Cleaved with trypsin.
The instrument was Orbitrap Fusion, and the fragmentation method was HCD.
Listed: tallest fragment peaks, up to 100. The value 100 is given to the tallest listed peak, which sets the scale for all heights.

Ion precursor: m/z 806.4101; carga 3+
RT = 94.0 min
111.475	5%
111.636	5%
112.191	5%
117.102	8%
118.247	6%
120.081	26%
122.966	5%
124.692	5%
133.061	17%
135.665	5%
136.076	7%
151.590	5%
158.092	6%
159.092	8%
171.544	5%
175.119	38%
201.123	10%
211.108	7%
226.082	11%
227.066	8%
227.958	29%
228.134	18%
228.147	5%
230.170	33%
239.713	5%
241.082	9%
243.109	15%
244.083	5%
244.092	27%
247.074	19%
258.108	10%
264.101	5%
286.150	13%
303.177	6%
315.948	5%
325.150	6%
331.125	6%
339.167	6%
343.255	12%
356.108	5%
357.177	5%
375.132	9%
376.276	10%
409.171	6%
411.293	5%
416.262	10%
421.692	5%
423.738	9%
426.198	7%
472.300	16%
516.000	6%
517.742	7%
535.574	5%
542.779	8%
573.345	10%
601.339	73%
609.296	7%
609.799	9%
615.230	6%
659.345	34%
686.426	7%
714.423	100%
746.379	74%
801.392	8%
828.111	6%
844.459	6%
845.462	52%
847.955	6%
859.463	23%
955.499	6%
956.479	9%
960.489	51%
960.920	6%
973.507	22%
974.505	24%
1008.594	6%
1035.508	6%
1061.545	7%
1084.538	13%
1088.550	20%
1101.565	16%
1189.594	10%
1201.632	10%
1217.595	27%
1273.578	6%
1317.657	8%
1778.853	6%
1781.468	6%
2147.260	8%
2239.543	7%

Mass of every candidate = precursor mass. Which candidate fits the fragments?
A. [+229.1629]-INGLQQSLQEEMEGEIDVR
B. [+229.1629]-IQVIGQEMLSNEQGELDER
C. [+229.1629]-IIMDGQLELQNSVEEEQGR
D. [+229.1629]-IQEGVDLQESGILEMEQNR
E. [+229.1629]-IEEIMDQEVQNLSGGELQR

Selected: E, [+229.1629]-IEEIMDQEVQNLSGGELQR. Ion types: b and y; matched: 2 for A, 2 for B, 2 for C, 2 for D and 16 for E.

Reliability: 99%
Fragment annotation:
| m/z | ion |
|---|---|
| 714.423 | b4 |
| 746.379 | y7 |
| 601.339 | b3 |
| 845.462 | b5 |
| 960.489 | b6 |
| 175.119 | y1 |
| 659.345 | y6 |
| 230.170 | whole tag |
| 244.092 | DQ internal |
| 1217.595 | b8 |
| 974.505 | y9 iso1 |
| 859.463 | y8 |
| 973.507 | y9 |
| 1088.550 | b7 |
| 247.074 | MD internal |
| 228.134 | VQ internal |
| 472.300 | b2 |
| 1101.565 | y10 |
| 243.109 | QN internal |
| 1084.538 | y10-NH3 |
| 286.150 | y2-NH3 |
| 343.255 | b1 |
| 1189.594 | a8 |
| 258.108 | QE internal |
| 573.345 | a3 |
| 201.123 | LS internal |
| 416.262 | y3 |
| 375.132 | MDQ internal |
| 956.479 | y9-NH3 |
| 686.426 | a4 |
| 331.125 | SGGE internal |
| 158.092 | y1-NH3 |
| 955.499 | y9-H2O |
| 339.167 | QEV-H2O internal |
| 303.177 | y2 |
| 357.177 | QEV internal |